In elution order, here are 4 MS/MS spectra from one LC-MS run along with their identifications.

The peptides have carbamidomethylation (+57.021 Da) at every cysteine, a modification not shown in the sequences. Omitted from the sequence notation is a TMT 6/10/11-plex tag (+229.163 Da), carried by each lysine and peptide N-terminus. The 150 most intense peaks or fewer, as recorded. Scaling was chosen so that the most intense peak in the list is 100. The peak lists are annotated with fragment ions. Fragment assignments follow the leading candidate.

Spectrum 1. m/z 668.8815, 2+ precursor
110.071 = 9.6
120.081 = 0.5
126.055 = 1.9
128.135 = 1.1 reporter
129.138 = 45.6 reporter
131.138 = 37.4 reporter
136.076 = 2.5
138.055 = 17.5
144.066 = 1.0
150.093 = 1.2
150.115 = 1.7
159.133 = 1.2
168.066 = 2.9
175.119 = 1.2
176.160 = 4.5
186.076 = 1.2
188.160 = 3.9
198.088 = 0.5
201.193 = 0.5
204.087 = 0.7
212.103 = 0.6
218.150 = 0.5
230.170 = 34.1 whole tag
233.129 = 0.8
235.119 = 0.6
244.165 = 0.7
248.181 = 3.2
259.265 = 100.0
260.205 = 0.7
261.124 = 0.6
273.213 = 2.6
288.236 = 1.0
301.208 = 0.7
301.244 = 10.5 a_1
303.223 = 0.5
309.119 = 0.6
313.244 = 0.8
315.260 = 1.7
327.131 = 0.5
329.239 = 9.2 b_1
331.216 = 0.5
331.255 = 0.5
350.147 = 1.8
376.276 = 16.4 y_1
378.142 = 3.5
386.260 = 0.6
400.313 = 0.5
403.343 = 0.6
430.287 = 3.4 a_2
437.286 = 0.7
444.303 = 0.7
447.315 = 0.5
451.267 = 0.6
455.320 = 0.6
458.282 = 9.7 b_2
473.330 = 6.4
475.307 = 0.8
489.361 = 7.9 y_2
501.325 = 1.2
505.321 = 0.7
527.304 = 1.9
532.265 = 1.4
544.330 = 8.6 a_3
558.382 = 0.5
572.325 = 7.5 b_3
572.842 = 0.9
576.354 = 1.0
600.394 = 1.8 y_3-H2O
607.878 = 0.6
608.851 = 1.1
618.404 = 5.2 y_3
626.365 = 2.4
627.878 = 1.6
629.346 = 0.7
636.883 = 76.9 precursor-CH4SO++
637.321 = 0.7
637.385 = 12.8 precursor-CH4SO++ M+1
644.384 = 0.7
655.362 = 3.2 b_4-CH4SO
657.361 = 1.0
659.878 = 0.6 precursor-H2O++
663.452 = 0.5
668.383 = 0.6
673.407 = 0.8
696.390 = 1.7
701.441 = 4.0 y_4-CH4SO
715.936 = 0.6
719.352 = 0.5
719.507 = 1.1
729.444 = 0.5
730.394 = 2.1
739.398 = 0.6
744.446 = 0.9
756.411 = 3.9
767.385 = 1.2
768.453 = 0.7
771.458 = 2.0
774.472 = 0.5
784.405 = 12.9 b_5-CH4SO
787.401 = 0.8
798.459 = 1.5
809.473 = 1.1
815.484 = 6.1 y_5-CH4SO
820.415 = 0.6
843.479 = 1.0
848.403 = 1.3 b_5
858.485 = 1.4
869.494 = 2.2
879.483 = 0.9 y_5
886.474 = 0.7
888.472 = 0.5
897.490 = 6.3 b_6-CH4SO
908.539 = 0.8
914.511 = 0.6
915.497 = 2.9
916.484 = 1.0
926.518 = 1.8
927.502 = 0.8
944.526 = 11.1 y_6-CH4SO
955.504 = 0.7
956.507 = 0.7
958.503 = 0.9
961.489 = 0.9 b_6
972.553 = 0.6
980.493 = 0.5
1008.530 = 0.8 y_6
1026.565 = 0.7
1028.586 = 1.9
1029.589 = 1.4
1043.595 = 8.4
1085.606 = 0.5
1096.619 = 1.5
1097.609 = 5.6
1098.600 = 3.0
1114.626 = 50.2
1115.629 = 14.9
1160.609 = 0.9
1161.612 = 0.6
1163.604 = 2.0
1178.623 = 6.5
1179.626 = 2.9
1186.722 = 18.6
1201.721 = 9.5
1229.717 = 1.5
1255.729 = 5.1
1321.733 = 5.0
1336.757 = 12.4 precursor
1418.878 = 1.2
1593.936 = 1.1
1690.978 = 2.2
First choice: VENM[+15.9949]EIK
Confidence in the match: strong, 90%
Runners-up: none in contention

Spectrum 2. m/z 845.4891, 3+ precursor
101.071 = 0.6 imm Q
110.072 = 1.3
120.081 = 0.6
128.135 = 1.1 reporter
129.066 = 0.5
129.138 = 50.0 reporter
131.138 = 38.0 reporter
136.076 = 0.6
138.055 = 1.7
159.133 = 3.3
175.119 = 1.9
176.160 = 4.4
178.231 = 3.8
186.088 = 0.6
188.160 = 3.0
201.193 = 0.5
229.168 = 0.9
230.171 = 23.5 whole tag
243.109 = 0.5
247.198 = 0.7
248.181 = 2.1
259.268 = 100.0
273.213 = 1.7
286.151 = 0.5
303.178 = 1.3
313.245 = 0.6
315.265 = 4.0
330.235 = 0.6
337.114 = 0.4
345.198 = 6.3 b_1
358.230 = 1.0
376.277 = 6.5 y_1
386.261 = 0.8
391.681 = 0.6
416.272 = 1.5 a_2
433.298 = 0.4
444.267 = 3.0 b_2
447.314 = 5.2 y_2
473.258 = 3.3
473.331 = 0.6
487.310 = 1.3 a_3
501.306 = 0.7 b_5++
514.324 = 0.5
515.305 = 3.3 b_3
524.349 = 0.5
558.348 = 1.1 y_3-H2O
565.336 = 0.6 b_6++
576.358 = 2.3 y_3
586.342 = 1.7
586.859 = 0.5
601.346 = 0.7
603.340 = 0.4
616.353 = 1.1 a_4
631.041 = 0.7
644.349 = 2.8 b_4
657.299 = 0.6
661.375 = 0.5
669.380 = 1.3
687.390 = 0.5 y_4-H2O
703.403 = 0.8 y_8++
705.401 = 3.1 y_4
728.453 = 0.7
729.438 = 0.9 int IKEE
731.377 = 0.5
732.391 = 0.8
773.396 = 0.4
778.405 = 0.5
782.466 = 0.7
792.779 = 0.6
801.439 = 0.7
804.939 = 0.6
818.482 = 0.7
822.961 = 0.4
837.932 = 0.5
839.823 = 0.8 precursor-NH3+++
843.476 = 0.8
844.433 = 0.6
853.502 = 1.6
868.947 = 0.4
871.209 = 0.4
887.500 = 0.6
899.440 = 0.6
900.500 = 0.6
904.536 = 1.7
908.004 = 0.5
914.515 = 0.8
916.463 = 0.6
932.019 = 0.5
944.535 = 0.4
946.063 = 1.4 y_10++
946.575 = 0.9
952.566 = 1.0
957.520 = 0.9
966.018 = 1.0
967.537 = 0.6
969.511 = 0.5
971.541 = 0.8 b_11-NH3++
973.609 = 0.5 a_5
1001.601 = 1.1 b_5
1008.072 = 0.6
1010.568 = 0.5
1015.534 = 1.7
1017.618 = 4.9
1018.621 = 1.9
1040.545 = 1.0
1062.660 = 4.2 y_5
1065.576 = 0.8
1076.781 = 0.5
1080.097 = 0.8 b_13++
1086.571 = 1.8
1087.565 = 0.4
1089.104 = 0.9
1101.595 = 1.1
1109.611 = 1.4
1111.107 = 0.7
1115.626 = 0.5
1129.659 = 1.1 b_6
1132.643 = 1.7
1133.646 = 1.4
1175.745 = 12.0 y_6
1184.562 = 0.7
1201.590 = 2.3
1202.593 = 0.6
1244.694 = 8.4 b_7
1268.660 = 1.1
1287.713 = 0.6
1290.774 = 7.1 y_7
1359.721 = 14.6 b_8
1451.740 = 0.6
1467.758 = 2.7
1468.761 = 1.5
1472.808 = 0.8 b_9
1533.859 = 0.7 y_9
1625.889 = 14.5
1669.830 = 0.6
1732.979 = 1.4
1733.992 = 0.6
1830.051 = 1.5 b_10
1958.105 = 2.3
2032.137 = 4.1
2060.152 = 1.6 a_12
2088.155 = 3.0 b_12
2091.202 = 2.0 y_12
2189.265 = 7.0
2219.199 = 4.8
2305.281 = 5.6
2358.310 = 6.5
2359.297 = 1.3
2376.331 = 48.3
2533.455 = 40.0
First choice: DVAEKQDDIKEEAK
Confidence in the match: very strong, 99%
Runners-up: none in contention

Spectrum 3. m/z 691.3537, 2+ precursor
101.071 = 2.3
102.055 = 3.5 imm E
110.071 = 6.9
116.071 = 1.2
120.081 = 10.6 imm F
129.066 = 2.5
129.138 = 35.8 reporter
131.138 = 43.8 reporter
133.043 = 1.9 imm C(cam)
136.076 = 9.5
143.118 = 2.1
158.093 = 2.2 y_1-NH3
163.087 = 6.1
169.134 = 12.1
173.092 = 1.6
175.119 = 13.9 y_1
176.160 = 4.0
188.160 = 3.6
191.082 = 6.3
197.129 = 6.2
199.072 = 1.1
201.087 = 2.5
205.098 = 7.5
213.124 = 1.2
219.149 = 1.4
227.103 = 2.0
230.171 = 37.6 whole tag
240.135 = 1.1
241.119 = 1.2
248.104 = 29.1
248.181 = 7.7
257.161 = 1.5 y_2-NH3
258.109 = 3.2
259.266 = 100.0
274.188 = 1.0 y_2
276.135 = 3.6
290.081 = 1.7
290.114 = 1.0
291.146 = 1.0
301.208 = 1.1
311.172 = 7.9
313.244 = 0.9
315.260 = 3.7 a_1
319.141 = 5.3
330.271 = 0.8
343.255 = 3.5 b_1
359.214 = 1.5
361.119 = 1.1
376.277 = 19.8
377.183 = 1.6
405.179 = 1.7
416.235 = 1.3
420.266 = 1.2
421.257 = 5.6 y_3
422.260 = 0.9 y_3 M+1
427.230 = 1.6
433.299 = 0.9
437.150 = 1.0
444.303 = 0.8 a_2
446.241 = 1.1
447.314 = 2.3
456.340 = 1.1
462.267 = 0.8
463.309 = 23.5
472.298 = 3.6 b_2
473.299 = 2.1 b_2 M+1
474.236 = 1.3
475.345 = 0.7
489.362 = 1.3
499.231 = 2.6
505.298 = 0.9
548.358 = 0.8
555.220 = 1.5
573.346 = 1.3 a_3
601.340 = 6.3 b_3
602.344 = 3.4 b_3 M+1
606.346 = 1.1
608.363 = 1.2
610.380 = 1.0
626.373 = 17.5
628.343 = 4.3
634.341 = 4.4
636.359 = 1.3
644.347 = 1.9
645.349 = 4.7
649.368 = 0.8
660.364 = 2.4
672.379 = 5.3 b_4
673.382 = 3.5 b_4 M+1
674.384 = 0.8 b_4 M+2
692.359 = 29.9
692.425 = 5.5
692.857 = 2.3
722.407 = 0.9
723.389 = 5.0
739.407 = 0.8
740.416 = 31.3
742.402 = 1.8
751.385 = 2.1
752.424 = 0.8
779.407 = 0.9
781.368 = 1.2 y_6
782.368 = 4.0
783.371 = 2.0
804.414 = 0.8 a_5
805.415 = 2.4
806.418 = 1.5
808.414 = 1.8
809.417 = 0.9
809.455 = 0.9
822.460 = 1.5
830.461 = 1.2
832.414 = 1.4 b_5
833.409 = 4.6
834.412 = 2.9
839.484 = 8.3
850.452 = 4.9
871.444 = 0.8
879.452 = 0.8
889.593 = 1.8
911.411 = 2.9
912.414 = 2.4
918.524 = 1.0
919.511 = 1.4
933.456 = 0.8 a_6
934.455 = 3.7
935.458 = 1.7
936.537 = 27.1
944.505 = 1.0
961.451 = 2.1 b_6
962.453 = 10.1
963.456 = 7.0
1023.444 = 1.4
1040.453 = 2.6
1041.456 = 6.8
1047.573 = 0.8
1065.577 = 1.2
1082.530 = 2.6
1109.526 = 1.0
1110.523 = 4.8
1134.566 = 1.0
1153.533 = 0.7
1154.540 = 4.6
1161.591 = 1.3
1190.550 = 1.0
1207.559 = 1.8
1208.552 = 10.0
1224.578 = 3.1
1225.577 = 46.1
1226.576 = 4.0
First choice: IEEACEFVR
Confidence in the match: strong, 90%
Runners-up: none in contention

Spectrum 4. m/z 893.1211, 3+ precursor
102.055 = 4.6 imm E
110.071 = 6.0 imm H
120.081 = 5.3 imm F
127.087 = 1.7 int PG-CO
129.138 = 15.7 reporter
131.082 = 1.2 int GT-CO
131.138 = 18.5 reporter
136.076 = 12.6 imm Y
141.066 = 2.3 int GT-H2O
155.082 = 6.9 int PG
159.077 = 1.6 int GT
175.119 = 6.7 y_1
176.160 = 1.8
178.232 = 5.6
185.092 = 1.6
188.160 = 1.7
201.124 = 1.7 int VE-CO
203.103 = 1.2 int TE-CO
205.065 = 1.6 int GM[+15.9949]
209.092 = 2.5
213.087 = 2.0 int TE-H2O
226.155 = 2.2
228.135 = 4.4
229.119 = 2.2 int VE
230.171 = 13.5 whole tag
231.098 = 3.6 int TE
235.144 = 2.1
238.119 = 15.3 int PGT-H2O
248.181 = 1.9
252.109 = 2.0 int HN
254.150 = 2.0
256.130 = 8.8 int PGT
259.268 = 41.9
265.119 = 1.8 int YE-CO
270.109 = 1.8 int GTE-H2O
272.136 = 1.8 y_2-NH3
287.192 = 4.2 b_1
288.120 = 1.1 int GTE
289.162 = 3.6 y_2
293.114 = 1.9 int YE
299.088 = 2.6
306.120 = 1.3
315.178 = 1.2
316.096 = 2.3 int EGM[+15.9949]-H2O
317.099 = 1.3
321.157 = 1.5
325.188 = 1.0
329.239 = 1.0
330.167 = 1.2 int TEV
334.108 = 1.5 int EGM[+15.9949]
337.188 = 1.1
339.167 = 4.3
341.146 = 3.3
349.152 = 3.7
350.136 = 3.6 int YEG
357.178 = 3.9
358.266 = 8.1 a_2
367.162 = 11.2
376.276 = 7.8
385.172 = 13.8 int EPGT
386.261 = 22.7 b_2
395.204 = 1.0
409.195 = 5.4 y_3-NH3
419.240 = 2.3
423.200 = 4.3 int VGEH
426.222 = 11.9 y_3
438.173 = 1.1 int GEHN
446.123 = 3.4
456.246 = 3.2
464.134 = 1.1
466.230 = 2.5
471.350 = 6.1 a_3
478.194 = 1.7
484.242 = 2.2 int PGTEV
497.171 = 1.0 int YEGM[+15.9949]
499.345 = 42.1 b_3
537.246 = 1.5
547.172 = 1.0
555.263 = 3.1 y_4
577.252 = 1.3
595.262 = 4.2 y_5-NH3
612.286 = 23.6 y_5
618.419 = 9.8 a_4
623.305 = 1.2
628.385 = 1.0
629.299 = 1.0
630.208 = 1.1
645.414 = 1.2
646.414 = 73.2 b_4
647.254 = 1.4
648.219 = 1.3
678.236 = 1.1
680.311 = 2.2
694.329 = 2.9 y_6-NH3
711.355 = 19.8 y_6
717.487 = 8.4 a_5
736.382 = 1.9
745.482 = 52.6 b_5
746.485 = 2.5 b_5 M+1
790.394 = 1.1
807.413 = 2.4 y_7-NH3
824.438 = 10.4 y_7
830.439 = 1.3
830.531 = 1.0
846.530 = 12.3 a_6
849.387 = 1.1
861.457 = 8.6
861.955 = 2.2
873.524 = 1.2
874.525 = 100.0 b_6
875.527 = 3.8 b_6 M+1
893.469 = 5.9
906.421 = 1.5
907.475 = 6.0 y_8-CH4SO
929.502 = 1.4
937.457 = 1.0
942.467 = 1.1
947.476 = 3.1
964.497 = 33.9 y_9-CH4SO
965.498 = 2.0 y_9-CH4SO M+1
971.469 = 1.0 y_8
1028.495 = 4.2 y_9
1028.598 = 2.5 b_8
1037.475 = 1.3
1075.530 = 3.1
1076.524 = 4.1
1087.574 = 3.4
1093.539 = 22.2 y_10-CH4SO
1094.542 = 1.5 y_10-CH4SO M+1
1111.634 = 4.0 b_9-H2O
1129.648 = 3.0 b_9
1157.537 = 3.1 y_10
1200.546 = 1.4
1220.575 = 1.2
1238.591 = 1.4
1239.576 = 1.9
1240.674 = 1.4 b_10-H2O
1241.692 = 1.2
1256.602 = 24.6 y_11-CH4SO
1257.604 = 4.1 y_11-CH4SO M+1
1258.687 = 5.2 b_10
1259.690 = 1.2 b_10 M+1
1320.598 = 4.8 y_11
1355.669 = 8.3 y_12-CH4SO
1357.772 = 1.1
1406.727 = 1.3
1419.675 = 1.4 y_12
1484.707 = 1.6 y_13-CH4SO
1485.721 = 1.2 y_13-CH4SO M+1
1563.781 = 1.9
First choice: GVIFVEPGTEVYEGM[+15.9949]IVGEHNR
Confidence in the match: very strong, 99%
Runners-up: none in contention

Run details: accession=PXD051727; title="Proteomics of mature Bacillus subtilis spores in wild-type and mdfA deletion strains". Sample origin: Bacillus subtilis PY79. Digestion: trypsin. Instrument for these spectra: Orbitrap Fusion.